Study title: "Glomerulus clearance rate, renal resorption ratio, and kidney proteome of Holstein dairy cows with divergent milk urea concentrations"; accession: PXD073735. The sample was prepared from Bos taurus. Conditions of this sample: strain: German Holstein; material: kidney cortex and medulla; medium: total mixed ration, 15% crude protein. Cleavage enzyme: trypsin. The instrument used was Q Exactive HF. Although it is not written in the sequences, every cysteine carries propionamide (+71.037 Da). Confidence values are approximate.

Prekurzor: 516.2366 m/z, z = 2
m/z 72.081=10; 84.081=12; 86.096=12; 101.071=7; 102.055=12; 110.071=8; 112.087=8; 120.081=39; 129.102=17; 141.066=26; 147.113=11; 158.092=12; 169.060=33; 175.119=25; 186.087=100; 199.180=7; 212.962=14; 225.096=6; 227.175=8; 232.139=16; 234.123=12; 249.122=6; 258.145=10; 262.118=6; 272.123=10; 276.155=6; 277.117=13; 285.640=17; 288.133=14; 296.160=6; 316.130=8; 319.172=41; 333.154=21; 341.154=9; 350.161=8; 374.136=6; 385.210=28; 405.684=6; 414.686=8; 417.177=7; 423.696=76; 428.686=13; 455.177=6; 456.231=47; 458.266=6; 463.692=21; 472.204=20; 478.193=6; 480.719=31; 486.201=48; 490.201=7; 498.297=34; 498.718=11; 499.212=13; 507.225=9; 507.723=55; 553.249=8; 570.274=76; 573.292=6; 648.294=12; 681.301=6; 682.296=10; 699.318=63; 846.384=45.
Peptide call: ANFENHSGR
Estimated probability: 0.99
Calculated monoisotopic mass: 1030.4581 Da
Backbone bonds with an ion: 8 of 8
Organism: Bos taurus
Precursor neutral mass: 1030.459 Da
Fragment matches:
- 102.06: imm E
- 110.07: imm H
- 112.09: imm R-NH3
- 120.08: imm F
- 158.09: a2
- 169.06: b2-NH3
- 175.12: y1
- 186.09: b2
- 225.10: internal HS
- 232.14: y2
- 234.12: internal NF-CO
- 249.12: internal FE-CO
- 262.12: internal NF
- 277.12: internal FE
- 285.64: y5^2
- 316.13: b3-NH3
- 319.17: y3
- 333.15: b3
- 341.15: y6-H2O^2
- 350.16: y6^2
- 414.69: y7-H2O^2
- 423.70: y7^2
- 456.23: y4
- 472.20: y8-NH3^2
- 480.72: y8^2
- 507.23: p-H2O^2
- 507.72: p-NH3^2
- 553.25: y5-NH3
- 570.27: y5
- 681.30: y6-H2O
- 682.30: y6-NH3
- 699.32: y6
- 846.38: y7